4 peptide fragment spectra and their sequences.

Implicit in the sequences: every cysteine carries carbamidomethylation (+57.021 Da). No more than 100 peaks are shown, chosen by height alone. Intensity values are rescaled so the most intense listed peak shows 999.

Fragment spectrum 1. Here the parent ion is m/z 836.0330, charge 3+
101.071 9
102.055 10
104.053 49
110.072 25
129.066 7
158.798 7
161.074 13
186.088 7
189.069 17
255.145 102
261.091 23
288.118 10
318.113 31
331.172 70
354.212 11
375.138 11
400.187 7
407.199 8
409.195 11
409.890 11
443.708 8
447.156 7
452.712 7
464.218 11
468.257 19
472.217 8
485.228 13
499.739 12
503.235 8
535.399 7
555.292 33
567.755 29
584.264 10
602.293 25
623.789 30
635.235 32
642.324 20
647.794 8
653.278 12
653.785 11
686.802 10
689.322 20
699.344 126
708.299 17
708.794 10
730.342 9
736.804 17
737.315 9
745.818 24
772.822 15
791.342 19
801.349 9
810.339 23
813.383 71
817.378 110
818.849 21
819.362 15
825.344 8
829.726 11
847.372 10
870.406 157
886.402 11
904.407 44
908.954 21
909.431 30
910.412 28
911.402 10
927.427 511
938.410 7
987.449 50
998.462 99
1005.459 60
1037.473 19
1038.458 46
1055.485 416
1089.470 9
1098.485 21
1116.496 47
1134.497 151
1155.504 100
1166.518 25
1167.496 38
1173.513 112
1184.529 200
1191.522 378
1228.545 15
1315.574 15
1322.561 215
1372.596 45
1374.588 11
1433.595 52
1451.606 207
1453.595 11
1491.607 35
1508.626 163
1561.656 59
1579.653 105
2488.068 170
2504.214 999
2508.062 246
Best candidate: SSRPSSSQSTEGMEGAGGNGSSNVHV
Probability correct: 99%
Calculated mass: 2505.0786 Da; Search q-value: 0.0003; Precursor neutral mass: 2505.077 Da; Order not shown by the fragments: P4-S6, H25-V26
Matched peaks:
- y2, 255.15
- y3, 354.21
- y4, 468.26
- y5, 555.29
- y6, 642.32
- y7, 699.34
- y8, 813.38
- y8^2, 407.20
- y9, 870.41
- y10, 927.43
- y10^2, 464.22
- y11, 998.46
- y11^2, 499.74
- y12, 1055.49
- y13, 1184.53
- y14, 1315.57
- y15, 1372.60
- y15^2, 686.80
- y24^2, 1166.52
- b3, 331.17
- b6, 602.29
- b7, 689.32
- b8, 817.38
- b8^2, 409.20
- b9, 904.41
- b9^2, 452.71
- b10, 1005.46
- b10^2, 503.24
- b11, 1134.50
- b11^2, 567.76
- b12, 1191.52
- b13, 1322.56
- b14, 1451.61
- b15, 1508.63
- b16, 1579.65
- b17^2, 818.85
- b18^2, 847.37
- y10-H2O, 909.43
- y10-NH3, 910.41
- y12-H2O, 1037.47
- y12-NH3, 1038.46
- y13-NH3, 1167.50
- y13-NH3^2, 584.26
- b8-H2O^2, 400.19
- b9-H2O, 886.40
- b9-H2O^2, 443.71
- b10-H2O, 987.45
- b11-H2O, 1116.50
- b12-H2O, 1173.51
- b13-NH3^2, 653.28
- b14-H2O, 1433.60
- b15-NH3, 1491.61
- b15-H2O^2, 745.82
- b16-H2O, 1561.66
- b17-NH3^2, 810.34
- int GA, 129.07
- int GM-CO, 161.07
- int GAG, 186.09
- int GM, 189.07
- int ME, 261.09
- int TEG, 288.12
- int EGM, 318.11
- int EGME, 447.16
- immonium Q, 101.07
- immonium E, 102.06
- immonium M, 104.05
- immonium H, 110.07
- b13-NH3^2 isotope, 653.79

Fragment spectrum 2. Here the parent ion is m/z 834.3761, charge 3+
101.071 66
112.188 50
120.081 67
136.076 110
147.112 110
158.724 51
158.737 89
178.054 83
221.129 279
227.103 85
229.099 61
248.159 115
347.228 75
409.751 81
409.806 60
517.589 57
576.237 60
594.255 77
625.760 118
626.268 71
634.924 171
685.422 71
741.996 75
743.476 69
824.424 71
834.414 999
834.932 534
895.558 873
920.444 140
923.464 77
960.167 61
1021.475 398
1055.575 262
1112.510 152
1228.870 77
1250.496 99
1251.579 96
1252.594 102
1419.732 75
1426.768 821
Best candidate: CVEYCPEVNVMVTGSWDQTVK
Probability correct: 90%
Calculated mass: 2500.1073 Da; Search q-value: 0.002; Precursor neutral mass: 2500.106 Da; Order not shown by the fragments: C1-T13, G14-Q18, T19-V20
Matched peaks:
- y1, 147.11
- y3, 347.23
- y8, 920.44
- y19-H2O^2, 1112.51
- immonium Q, 101.07
- immonium Y, 136.08

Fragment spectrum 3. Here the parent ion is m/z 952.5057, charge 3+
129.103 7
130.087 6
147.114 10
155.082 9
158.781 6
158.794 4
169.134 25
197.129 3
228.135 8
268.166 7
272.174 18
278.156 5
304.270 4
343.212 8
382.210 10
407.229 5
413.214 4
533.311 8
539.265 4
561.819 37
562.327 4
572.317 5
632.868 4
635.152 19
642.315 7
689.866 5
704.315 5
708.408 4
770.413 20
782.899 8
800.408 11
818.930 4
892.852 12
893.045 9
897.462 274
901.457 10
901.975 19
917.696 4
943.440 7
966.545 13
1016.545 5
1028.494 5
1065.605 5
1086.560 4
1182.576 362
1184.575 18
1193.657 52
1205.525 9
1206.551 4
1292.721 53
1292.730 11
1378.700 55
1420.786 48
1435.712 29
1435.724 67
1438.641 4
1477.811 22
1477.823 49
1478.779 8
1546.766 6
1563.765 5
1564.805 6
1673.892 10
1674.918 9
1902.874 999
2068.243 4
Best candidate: KAVQGGGATPVVGAVQGPVPGMPPMTQAPR
Probability correct: 90%
Calculated mass: 2854.4946 Da; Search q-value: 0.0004; Precursor neutral mass: 2854.495 Da; Order not shown by the fragments: K1-T9, P10-V11, P18-V19, P20-G21, P24-M25, T26-Q27, P29-R30
Matched peaks:
- y2, 272.17
- y3, 343.21
- y5, 572.32
- y7, 800.41
- y8, 897.46
- y9, 1028.49
- y11, 1182.58
- y13, 1378.70
- y14, 1435.72
- y15, 1563.77
- b9, 770.41
- b11, 966.55
- b12, 1065.61
- b12^2, 533.31
- b13^2, 561.82
- b14, 1193.66
- b15, 1292.73
- b16, 1420.79
- b17, 1477.81
- y15-NH3, 1546.77
- int GP, 155.08
- int PV-CO, 169.13
- int PV, 197.13
- int VQ, 228.14
- int VQGP, 382.21

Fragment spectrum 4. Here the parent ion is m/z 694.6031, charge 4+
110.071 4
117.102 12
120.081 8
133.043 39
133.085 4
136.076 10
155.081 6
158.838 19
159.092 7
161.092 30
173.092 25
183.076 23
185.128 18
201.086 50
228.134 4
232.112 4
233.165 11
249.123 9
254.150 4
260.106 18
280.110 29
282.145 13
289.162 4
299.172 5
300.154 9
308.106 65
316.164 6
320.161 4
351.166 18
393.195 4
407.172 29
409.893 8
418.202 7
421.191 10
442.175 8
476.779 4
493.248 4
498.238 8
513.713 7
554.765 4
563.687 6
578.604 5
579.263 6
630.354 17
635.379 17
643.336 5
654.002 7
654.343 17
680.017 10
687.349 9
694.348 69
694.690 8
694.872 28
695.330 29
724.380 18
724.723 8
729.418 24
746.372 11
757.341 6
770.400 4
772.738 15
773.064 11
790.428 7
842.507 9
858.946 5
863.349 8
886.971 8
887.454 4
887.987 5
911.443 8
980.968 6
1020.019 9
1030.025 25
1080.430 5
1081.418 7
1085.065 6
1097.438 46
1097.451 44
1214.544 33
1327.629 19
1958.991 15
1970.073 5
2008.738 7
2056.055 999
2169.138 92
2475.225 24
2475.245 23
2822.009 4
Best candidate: EAVCFIPGEGHTLQEHQIVLVEGGR
Probability correct: 90%
Calculated mass: 2774.3810 Da; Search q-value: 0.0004; Precursor neutral mass: 2774.383 Da; Order not shown by the fragments: E1-A2, G8-E9, G10-Q17, L20-V21, G23-R25
Matched peaks:
- y3, 289.16
- y4, 418.20
- y6, 630.35
- y7, 729.42
- y8, 842.51
- y16^2, 886.97
- y18, 1958.99
- y19, 2056.06
- y20, 2169.14
- y20^2, 1085.07
- y21^3, 772.74
- b2, 201.09
- b3, 300.15
- y9-H2O^2, 476.78
- y19-NH3^2, 1020.02
- b2-H2O, 183.08
- b3-H2O, 282.15
- b4-H2O, 442.18
- a2, 173.09
- int PG, 155.08
- int VC-CO, 232.11
- int VC, 260.11
- int CF-CO, 280.11
- int CF, 308.11
- int VCF, 407.17
- int CFI, 421.19
- immonium H, 110.07
- immonium F, 120.08
- immonium C(cam), 133.04

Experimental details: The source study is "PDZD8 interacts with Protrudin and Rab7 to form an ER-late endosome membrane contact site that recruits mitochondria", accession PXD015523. This one is from Homo sapiens. Digestion protease: trypsin. Note that the instrument was Q Exactive Plus. Processing: isotope clusters collapsed and converted to charge 1; other peaks left as measured.